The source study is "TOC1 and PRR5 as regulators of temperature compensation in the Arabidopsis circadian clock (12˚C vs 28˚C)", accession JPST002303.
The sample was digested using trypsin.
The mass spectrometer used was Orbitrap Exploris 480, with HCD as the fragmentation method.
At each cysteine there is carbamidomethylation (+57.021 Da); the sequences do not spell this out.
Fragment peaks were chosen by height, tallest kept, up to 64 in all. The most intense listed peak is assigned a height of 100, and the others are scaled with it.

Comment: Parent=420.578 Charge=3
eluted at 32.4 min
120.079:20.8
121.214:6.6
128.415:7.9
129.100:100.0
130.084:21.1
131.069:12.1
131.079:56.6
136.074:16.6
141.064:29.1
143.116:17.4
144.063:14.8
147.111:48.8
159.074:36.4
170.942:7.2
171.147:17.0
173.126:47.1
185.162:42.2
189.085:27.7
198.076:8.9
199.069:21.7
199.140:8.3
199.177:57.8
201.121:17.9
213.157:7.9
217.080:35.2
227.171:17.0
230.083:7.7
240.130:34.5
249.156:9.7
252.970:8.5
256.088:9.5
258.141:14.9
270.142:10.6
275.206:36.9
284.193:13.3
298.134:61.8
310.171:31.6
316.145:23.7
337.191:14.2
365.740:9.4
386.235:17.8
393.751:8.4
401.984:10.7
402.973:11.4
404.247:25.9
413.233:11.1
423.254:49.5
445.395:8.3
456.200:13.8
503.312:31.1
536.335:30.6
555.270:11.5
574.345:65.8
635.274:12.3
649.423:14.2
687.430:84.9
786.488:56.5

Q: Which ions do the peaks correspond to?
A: 129.10 -> y1-H2O+; 130.08 -> y1-NH3+; 131.08 -> a2+; 141.06 -> b2-H2O+; 147.11 -> y1+; 159.07 -> b2+; 256.09 -> b3-H2O+; 275.21 -> y2+; 284.19 -> internal-VLA; 298.13 -> internal-DTV-H2O; 316.15 -> internal-DTV; 386.24 -> y3-H2O+; 393.75 -> y7++; 404.25 -> y3+; 413.23 -> internal-LAVE; 456.20 -> b5-H2O+; 503.31 -> y4+; 555.27 -> b6-H2O+; 574.35 -> y5+; 687.43 -> y6+; 786.49 -> y7+

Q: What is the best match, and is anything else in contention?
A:
1. GTDTVVLAVEKK - 0.99

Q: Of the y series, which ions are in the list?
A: y1, y2, y3, y4, y5, y6 and y7.

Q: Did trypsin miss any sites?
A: 1 found, after K11.

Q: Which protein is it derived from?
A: Proteasome subunit alpha type-7-B (PAD2, O24616), residues 38 to 49 (shared; other genes: 4).